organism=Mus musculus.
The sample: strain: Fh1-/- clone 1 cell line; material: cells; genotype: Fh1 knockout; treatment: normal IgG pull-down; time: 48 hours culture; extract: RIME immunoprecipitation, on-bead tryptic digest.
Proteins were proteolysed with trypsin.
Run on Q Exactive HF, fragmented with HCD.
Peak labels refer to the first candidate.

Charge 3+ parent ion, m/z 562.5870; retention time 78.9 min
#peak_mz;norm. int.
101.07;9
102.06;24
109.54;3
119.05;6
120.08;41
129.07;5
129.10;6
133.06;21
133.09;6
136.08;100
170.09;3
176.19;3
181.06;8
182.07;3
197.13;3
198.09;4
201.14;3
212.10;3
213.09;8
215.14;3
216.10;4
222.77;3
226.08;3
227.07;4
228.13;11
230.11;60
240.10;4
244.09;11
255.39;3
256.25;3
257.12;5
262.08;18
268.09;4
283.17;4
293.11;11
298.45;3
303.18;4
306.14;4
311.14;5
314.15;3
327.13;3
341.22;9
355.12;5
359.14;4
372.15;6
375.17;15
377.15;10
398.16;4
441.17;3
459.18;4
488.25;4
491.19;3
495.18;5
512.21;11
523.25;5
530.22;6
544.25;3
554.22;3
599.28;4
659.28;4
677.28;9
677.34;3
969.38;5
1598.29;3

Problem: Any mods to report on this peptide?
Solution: Yes, oxidation on M12.

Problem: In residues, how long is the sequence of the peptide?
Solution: Residue count: 14.

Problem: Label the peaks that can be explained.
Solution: 133.06 = y1 +N, 230.11 = y2 +P, 377.15 = y3 +M(+15.99), 491.19 = y4 +N, 244.09 = b2 +DQ, 372.15 = b3 +Q, 459.18 = b4 +S, 530.22 = b5 +A, 677.28 = b6 +F, 969.38 = b8 +YE, 212.10 = y2-H2O, 213.09 = y2-NH3, 359.14 = y3-H2O, 226.08 = b2-H2O, 227.07 = b2-NH3, 355.12 = b3-NH3, 441.17 = b4-H2O, 512.21 = b5-H2O, 659.28 = b6-H2O, 216.10 = a2, 228.13 = int(LN), 257.12 = int(QQ), 262.08 = int(NM(+15.99)), 293.11 = int(YE), 306.14 = int(SAF), 311.14 = int(FY), 341.22 = int(ILN), 375.17 = int(LNM(+15.99)), 488.25 = int(ILNM(+15.99)), 101.07 = immonium Q, 102.06 = immonium E, 120.08 = immonium F, 136.08 = immonium Y

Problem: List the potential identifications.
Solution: DQQSAFYEILNM(+15.99)PN
Confidence in the match: almost certain

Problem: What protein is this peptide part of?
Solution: Immunoglobulin G-binding protein A (spa, P38507, Staphylococcus aureus), residues 103 to 116.

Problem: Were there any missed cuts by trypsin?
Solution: Missed cleavages: none.